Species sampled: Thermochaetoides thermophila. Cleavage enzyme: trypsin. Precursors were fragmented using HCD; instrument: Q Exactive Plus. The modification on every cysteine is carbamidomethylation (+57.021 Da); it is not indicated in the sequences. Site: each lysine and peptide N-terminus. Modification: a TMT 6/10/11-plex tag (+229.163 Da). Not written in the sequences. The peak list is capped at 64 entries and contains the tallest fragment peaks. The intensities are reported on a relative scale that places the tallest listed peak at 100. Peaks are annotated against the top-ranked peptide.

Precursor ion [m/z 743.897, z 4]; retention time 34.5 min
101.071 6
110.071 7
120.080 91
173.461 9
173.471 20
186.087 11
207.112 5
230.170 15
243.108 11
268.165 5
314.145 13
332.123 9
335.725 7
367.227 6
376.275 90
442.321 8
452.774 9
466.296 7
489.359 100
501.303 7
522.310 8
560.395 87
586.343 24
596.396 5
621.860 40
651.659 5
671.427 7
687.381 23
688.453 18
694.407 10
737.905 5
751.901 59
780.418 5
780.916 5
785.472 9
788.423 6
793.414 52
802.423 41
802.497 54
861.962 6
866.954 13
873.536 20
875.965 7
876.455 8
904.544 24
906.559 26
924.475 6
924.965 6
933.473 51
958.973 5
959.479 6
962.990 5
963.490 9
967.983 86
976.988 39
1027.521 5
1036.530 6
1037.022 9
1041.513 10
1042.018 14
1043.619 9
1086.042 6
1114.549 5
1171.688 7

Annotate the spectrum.
y1 +K 376.275 | y2 +L 489.359 | y3 +A 560.395 | y4 +Q 688.453 | y6 +GG 802.497 | y7 +A 873.536 | b1 +H 367.227 | b2 +V 466.296 | b4 +VE 694.407 | b6 +VL 906.559 | b7 +H 1043.619 | b7 2+ 522.310 | b8 2+ +Q 586.343 | b9 2+ +A 621.860 | b10 2+ +M 687.381 | b11 2+ +E 751.901 | b12 2+ +T 802.423 | b13 2+ +F 875.965 | b14 2+ +N[Deamidated] 933.473 | b15 2+ +S 976.988 | b15 3+ 651.659 | b17 2+ +FA 1086.042 | b18 2+ +G 1114.549 | y4-NH3 671.427 | y6-NH3 785.472 | b12-H2O 2+ 793.414 | b13-H2O 2+ 866.954 | b14-H2O 2+ 924.475 | b14-NH3 2+ 924.965 | b15-H2O 2+ 967.983 | b16-H2O 2+ 1041.513 | b16-NH3 2+ 1042.018 | internal GQ 186.087 | internal GGQ 243.108 | internal AGGQ 314.145 | imm Q 101.071 | imm H 110.071 | imm F 120.080 | tag ion 230.170

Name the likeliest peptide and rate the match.
HVVEVLHQAMETFN[Deamidated]SFAGGQALK
Match confidence: 95%